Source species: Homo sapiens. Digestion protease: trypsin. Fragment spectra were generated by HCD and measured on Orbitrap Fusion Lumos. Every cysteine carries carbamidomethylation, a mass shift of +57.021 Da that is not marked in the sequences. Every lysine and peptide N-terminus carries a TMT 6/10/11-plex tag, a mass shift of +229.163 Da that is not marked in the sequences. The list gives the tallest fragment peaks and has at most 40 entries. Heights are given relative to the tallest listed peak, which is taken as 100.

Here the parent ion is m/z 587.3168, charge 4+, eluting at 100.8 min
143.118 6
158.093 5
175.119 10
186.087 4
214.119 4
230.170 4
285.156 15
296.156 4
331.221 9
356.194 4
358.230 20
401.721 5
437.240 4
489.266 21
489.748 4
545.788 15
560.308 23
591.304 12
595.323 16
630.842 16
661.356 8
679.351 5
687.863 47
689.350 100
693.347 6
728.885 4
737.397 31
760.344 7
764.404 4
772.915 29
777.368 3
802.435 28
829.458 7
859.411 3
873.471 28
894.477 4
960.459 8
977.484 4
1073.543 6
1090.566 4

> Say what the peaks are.
  158.093 y1-NH3
  175.119 y1
  186.087 internal NA
  214.119 internal VN
  230.170 whole tag
  285.156 internal AVN
  296.156 y4++
  331.221 y2
  356.194 internal AVNA
  358.230 b1
  489.266 b2
  545.788 y9++
  560.308 b3
  591.304 y4
  595.323 y10++
  630.842 y11++
  661.356 a4
  679.351 y12-NH3++
  687.863 y12++
  689.350 b4
  728.885 y13-NH3++
  737.397 y13++
  760.344 y6-NH3
  764.404 y14-NH3++
  772.915 y14++
  777.368 y6
  802.435 b5
  829.458 y15++
  859.411 y7-NH3
  873.471 b6
  960.459 y8-NH3
  977.484 y8
  1073.543 y9-NH3
  1090.566 y9

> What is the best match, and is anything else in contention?
* QMAEIAVNAVLTVADMERR [0.99]

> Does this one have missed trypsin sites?
1 found, after R18.

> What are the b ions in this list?
b1, b2, b3, b4, b5 and b6.